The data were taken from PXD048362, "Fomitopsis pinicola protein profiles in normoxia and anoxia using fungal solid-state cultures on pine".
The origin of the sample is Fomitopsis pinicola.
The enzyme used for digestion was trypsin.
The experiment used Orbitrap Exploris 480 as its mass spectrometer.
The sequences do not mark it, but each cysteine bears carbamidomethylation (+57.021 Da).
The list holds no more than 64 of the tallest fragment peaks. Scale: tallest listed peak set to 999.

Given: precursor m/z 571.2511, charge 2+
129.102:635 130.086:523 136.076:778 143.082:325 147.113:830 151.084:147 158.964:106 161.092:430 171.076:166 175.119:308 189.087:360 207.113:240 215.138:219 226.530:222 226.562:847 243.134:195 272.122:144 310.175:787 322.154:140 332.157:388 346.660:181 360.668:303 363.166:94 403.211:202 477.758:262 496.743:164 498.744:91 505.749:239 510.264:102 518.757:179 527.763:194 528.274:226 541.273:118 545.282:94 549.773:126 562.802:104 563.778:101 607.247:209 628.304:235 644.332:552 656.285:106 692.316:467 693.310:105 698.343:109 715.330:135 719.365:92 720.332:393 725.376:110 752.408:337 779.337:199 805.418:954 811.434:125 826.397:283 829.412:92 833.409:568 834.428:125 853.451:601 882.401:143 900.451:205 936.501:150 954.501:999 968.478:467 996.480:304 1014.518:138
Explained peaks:
175.119 y1 +R
322.154 y2 +M(ox)
346.660 y6++
779.337 y7 +S
363.166 b3 +YAQ
628.304 y6-CH4SO
207.113 a2
136.076 immonium Y
Sequence: YAQSPTGDM(ox)R (confidence 0.90)
Molecular formula: C46H72N14O18S; Theoretical neutral mass: 1140.4870 Da; Share of listed intensity explained: 12%; Bond coverage: 4 of 9; Source protein: Carboxylic ester hydrolase (FOMPIDRAFT_129200, S8F890)